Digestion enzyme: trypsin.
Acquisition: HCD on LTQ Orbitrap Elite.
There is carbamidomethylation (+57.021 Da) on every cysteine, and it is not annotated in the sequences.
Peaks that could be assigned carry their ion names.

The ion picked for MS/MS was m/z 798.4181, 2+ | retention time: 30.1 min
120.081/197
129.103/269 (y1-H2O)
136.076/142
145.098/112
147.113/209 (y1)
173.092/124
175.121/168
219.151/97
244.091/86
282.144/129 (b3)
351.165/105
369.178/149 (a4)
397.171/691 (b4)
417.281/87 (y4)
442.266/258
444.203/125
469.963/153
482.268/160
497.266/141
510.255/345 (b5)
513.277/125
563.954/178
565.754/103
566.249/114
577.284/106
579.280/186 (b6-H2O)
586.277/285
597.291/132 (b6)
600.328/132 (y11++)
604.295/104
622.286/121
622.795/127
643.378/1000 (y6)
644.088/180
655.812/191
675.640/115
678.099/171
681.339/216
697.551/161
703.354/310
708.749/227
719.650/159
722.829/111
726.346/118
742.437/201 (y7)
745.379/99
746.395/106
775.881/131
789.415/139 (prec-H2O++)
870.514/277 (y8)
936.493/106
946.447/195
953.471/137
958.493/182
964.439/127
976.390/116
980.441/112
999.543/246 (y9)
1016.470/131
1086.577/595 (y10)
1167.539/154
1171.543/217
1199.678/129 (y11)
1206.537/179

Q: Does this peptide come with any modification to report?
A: Yes, the peptide carries cyclisation to pyroglutamate on the N-terminus.

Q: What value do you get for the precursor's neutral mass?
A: 1594.822 Da, from (m/z − 1.00728) × 2.

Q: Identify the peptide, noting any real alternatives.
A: [Gln->pyro-Glu]-QVADLSEQVPEAAKK, 99%